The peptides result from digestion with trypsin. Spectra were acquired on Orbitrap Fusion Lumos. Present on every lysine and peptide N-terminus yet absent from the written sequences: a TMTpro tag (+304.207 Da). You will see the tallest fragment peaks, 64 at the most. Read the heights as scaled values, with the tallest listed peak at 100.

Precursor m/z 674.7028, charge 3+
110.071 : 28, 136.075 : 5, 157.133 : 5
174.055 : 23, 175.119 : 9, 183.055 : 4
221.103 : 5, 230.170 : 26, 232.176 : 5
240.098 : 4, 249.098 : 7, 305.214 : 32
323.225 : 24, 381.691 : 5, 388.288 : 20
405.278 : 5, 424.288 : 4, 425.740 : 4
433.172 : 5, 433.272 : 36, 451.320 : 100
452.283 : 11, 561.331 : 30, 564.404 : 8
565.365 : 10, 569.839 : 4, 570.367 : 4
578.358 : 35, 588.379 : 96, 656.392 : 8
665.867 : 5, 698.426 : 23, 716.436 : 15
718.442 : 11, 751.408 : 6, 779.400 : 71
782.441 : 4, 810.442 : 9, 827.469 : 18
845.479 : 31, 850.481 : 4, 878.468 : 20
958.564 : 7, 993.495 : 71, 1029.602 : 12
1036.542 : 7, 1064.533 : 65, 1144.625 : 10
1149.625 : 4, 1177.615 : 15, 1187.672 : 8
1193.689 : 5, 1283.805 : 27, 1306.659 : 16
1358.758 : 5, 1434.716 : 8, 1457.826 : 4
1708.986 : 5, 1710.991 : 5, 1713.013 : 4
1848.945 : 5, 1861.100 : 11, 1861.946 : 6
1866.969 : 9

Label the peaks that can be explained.
m/z 451.320: y(1)
m/z 588.379: y(2)
m/z 716.436: y(3)
m/z 845.479: y(4)
m/z 958.564: y(5)
m/z 1029.602: y(6)
m/z 1144.625: y(7)
m/z 433.272: b(1)
m/z 561.331: b(2)
m/z 779.400: b(3)
m/z 878.468: b(4)
m/z 993.495: b(5)
m/z 1064.533: b(6)
m/z 1177.615: b(7)
m/z 1306.659: b(8)
m/z 1434.716: b(9)
m/z 570.367: y(2)-H2O
m/z 698.426: y(3)-H2O
m/z 827.469: y(4)-H2O
m/z 405.278: a(1)
m/z 751.408: a(3)
m/z 1036.542: a(6)
m/z 1149.625: a(7)
m/z 433.172: internal W(diox)VD
m/z 110.071: Imm-H
m/z 305.214: cleaved tag

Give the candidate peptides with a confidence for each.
{"QQW(diox)VDAIEQHK": 0.90}

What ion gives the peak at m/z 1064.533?
m/z 1064.533 is b(6): the first 6 residues (QQWVDA), charge 1+.

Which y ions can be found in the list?
y1, y2, y3, y4, y5, y6 and y7.